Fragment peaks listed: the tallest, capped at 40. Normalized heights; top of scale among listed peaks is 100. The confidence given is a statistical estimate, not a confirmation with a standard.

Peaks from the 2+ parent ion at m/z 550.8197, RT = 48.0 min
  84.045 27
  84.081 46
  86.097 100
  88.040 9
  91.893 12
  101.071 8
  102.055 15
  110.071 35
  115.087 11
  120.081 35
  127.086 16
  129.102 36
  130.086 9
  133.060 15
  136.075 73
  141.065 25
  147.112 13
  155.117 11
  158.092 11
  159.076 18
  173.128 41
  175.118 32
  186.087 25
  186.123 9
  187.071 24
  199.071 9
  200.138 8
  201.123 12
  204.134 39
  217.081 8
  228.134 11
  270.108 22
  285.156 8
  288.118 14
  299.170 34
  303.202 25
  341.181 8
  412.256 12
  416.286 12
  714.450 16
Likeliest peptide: ADTVANILVGK (prob. 99%)
Molecular formula: C48H85N13O16 | Bonds covered: 7 of 10 | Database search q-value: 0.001 | Protein: Complement C3 (C3, A0A6I9IV73) | Protein positions: 314-324 | Observed mass: 1099.625 Da | Stretches of unproven order: A1-D2, A5-I7
Ion assignments: 84.081 -> Imm-K-NH3, 86.097 -> Imm-L/I, 88.040 -> Imm-D, 129.102 -> y(1)-H2O, 130.086 -> y(1)-NH3, 147.112 -> y(1), 159.076 -> a(2), 186.123 -> y(2)-H2O, 187.071 -> b(2), 204.134 -> y(2), 270.108 -> b(3)-H2O, 285.156 -> VAN internal, 288.118 -> b(3), 299.170 -> ANI internal, 303.202 -> y(3), 412.256 -> ANIL internal, 416.286 -> y(4), 714.450 -> y(7)

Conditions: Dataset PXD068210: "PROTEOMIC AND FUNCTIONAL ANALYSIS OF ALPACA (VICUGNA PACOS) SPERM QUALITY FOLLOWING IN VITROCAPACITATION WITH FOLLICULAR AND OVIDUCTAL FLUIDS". The sample was obtained from Vicugna pacos. Sample details: material: follicular fluid; time: preovulatory (7-9 mm follicles). Proteolysis was carried out with trypsin. Measured on Q Exactive (HCD).